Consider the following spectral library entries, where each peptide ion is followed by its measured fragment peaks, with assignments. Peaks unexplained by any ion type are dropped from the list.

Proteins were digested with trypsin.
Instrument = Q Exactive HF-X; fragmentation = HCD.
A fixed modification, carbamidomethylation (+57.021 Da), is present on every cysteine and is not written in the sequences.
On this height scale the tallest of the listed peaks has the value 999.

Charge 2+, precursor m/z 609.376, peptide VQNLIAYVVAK
129.104;307 y1-H2O
130.088;159 y1-NH3
136.078;777 imm(Y)
143.120;92 internal VA-CO
147.115;309 y1
171.115;73 internal VA
200.143;167 a2
211.111;352 b2-NH3
218.153;142 y2
228.138;999 b2
235.148;361 internal YV-CO
243.112;120 internal QN
263.143;239 internal YV
317.224;231 y3
334.181;165 internal AYV
341.224;121 internal NLI
342.182;396 b3
412.261;97 internal NLIA
416.293;118 y4
427.271;92 a4
433.252;85 internal AYVV
447.268;80 internal IAYV
455.270;125 b4
579.360;184 y5
650.397;563 y6
763.484;543 y7
876.572;182 y8
990.612;662 y9
1101.642;88 y10-NH3
Chance of being right: 99%

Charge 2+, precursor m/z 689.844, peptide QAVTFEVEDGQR
101.073;86 a1
120.083;144 imm(F)
172.111;369 a2
175.122;281 y1
182.095;417 b2-H2O
183.079;103 b2-NH3
200.106;646 b2
201.127;131 internal VT
221.131;186 internal TF-CO
249.127;140 internal TF
277.122;126 internal FE
281.165;231 b3-H2O
282.148;229 b3-NH3
299.176;550 b3
360.204;607 y3
378.172;109 internal TFE
382.214;113 b4-H2O
383.198;318 b4-NH3
475.232;204 y4
604.278;455 y5
680.838;952 precursor-H2O(2+)
703.347;579 y6
814.385;99 y7-H2O
832.391;723 y7
979.461;651 y8
1080.511;999 y9
1179.580;477 y10
1250.615;86 y11
Chance of being right: 99%